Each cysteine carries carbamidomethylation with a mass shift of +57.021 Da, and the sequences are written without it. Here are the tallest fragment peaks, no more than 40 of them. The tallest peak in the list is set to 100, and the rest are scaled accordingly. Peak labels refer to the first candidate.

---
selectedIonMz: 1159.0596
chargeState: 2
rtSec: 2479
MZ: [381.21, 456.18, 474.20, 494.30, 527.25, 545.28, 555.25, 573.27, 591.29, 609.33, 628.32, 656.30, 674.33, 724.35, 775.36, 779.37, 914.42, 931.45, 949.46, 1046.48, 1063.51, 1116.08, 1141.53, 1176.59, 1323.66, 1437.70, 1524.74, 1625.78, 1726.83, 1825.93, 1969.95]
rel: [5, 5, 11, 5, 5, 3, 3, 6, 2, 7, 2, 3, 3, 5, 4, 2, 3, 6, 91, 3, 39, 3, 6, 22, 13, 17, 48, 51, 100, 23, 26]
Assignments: y3 (381.21), y4 (494.30), y5 (609.33), y6 (724.35), y8 (949.46), y9 (1063.51), y10 (1176.59), y11 (1323.66), y12 (1437.70), y13 (1524.74), y14 (1625.78), y15 (1726.83), y18 (1969.95), b11 (1141.53), y8-H2O (931.45), y9-NH3 (1046.48), b5-H2O (474.20), b6-H2O (573.27), b8-H2O (775.36)
Candidates, best first:
1) SLM[Oxidation]GSVTTSNFLNPQDDLSFK	secure, 99%
Formula: C100H157N25O36S; Monoisotopic mass: 2316.0944 Da; Matched intensity: 89%; Backbone bonds with an ion: 13 of 20; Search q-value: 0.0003; Precursor neutral mass: 2316.105 Da; Order not shown by the fragments: S1-M3, G4-V6, P14-Q15, S19-K21

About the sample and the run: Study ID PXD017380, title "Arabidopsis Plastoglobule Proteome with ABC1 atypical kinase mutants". The biological material was derived from Arabidopsis thaliana. Thylakoids pelleted from leaf homogenate; plastoglobules released by sonication and floated on sucrose, lyophilized; SDS-PAGE, lanes cut into 7 or 9 slices, in-gel trypsin digestion; label-free nano-LC-MS/MS on Q Exactive. Conditions of this sample: strain: Col-0; time: 2.5 weeks growth; medium: soil, 16 hour photoperiod. Peptides were produced with trypsin as the protease. Run on Q Exactive.